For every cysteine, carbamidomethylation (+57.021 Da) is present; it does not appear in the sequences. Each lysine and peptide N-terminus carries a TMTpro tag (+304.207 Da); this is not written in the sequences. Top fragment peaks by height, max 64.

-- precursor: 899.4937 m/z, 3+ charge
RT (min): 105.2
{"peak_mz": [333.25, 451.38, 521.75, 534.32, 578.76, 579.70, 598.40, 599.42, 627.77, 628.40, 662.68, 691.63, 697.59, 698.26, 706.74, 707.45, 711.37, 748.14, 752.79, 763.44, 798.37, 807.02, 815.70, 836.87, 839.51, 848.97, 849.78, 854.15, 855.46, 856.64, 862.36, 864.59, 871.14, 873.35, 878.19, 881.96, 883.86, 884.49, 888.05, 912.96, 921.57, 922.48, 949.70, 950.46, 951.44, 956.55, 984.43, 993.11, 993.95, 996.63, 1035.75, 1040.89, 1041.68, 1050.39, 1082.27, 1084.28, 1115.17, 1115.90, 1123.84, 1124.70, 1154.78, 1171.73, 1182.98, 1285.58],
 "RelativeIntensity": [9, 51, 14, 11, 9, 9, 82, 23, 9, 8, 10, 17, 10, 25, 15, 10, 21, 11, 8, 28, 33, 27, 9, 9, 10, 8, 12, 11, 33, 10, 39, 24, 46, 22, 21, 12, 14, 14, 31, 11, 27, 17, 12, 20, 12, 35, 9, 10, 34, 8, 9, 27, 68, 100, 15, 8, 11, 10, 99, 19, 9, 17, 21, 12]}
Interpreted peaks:
451.38 y1
521.75 b7++
534.32 b2
598.40 y2
599.42 y2 13C
627.77 b9++
706.74 b11++
711.37 y3
763.44 b12++
798.37 y4
807.02 b13++
855.46 y5
856.64 y5 13C
871.14 b14++
921.57 b15++
950.46 b16++
956.55 y6
993.95 b17++
1050.39 b18++
1082.27 y18++
1123.84 b19++
1171.73 y8
Top hit: NDWHGGAIVSALSQTGSLFK
ID confidence: 99%
PTMs: only the fixed ones
Formula: C109[13C]14H192N28[15N]4O35
Theoretical neutral mass: 2695.4579 Da
Precursor mass error: +0.5 ppm
Bond coverage: 12 of 19
Protein match: Small ribosomal subunit protein mS29 (DAP3, P51398)
Position in protein: 299-318
Neutral mass: 2695.459 Da

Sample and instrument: This one is from Homo sapiens. Sample conditions: material: cultured cells; health: pancreatic ductal adenocarcinoma (KRAS mutant); extract: total peptides (global proteome); multiplexed conditions: SCH772984 1 uM vs vehicle (DMSO), 1 h and 24 h; fraction: 8. Enzyme: trypsin. Peptides were fragmented with CID and the spectra were recorded on Orbitrap Fusion Lumos. Fragments were measured at unit resolution, so match them within 0.5 m/z.